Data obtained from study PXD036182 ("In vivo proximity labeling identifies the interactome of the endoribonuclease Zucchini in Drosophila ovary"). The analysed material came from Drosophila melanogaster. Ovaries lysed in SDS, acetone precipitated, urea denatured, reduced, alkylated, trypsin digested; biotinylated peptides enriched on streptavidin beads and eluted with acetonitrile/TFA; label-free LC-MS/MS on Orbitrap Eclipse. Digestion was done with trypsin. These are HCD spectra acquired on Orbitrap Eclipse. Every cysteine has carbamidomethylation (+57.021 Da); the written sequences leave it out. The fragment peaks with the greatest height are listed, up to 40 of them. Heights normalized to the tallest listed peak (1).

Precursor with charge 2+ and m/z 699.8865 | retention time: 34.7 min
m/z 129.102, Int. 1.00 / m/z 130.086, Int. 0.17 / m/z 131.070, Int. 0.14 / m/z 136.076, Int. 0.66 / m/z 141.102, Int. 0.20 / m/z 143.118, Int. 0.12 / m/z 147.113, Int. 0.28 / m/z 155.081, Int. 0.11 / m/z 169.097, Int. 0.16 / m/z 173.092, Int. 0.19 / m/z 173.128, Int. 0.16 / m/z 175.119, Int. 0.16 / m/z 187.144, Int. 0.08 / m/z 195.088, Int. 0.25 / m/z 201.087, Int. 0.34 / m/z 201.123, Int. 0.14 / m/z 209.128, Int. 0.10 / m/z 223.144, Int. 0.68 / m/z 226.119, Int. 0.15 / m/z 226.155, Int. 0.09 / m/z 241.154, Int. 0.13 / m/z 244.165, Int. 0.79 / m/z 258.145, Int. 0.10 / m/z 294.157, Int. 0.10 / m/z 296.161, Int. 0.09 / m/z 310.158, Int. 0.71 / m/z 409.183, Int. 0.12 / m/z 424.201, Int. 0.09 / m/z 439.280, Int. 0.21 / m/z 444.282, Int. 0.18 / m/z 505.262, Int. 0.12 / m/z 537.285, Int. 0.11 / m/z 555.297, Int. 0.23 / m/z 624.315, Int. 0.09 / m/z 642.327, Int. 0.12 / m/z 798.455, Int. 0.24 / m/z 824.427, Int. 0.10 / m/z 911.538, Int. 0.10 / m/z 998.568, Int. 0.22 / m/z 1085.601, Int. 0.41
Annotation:
| m/z | ion |
|---|---|
| 147.113 | y1 |
| 244.165 | y2 |
| 444.282 | y4 |
| 798.455 | y5 |
| 911.538 | y6 |
| 998.568 | y7 |
| 1085.601 | y8 |
| 201.087 | b2 |
| 129.102 | y1-H2O |
| 130.086 | y1-NH3 |
| 226.155 | y2-H2O |
| 296.161 | b3-H2O |
| 173.092 | a2 |
| 537.285 | int(SLK[+226.0776]-H2O) |
| 555.297 | int(SLK[+226.0776]) |
| 642.327 | int(SSLK[+226.0776]) |
Proposed peptides:
1. EALSSLK[+226.0776]SIPK (strong, 90%)
Theoretical neutral mass: 1397.7588 Da
Intensity explained: 48%
Cleavages seen: 8 of 10
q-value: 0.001
Protein: Nucleosome assembly protein NAP-1 (Nap1, Q24150)
Position in protein: 131-141
Species: Drosophila melanogaster
Measured neutral mass: 1397.758 Da
Residues whose order the peaks leave open: E1-A2, S8-I9